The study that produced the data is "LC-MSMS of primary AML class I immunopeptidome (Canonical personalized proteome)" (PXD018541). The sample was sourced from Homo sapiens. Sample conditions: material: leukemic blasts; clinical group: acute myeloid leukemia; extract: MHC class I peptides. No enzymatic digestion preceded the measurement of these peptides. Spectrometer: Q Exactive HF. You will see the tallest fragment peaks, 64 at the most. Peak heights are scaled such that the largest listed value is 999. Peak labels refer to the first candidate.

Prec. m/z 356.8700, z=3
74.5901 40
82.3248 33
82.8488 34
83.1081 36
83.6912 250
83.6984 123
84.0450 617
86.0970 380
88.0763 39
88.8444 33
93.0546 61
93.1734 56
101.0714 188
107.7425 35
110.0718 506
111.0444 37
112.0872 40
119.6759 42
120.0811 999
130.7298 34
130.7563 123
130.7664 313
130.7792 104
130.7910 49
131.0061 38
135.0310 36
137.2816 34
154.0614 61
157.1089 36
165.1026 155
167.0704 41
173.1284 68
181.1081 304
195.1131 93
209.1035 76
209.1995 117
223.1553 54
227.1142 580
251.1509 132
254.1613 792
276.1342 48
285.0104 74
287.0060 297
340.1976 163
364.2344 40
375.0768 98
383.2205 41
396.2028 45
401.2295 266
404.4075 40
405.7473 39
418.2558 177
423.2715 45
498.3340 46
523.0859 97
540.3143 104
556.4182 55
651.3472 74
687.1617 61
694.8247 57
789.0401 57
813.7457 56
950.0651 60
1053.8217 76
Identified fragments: 227.1142 = y2 +HA; 340.1976 = y3 +I; 540.3143 = y5 +SI; 254.1613 = b2 +RP; 401.2295 = b3 +F; 209.1035 = y2-18; 651.3472 = y6-17; 383.2205 = b3-18; 223.1553 = IH-28 internal; 251.1509 = IH internal; 276.1342 = FQ internal; 364.2344 = IIH internal; 84.0450 = Q-17 immonium; 86.0970 = L/I immonium; 101.0714 = Q immonium; 110.0718 = H immonium; 112.0872 = R-17 immonium; 120.0811 = F immonium
Rank 1: RPFQSIIHA (0.80); else RPFQSLIHA (0.20)
Neutral mass: 1067.588 Da